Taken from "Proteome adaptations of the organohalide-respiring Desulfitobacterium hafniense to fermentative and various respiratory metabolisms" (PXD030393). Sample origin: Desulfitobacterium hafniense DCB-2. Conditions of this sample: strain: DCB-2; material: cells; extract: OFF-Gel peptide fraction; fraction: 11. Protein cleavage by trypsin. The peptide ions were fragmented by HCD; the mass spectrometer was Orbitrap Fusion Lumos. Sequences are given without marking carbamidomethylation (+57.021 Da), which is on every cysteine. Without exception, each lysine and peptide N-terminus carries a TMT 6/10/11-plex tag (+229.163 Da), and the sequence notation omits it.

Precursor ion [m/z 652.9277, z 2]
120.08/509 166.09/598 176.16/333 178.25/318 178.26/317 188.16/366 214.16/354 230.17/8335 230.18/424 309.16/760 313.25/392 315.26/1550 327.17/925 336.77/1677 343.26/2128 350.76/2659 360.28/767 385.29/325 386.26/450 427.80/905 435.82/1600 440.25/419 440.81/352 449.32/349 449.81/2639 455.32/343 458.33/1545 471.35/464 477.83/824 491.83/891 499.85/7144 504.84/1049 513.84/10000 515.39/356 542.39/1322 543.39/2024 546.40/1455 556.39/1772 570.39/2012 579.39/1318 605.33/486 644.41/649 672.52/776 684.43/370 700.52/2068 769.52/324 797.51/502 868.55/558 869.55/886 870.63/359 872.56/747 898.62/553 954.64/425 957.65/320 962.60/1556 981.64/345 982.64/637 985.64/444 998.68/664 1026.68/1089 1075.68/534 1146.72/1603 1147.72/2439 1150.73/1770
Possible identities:
1) LKPTQIF, good, 90%
Modified residues: only the fixed ones | Chemical formula: C57[13C]8H107N11[15N]2O14 | Intensity explained: 49% | Bonds covered: 5 of 6 | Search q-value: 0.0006 | Observed mass: 1303.841 Da
Matched peaks:
m/z 166.09: y1
m/z 605.33: y5
m/z 962.60: y6
m/z 343.26: b1
m/z 700.52: b2
m/z 898.62: b4
m/z 449.81: b4 2+
m/z 1026.68: b5
m/z 513.84: b5 2+
m/z 570.39: b6 2+
m/z 440.81: b4-H2O 2+
m/z 504.84: b5-H2O 2+
m/z 315.26: a1
m/z 672.52: a2
m/z 870.63: a4
m/z 998.68: a5
m/z 644.41: prec-NH3 2+
m/z 309.16: internal-PTQ-H2O
m/z 327.17: internal-PTQ
m/z 440.25: internal-PTQI
m/z 684.43: internal-KPTQ
m/z 120.08: imm F
m/z 230.17: whole tag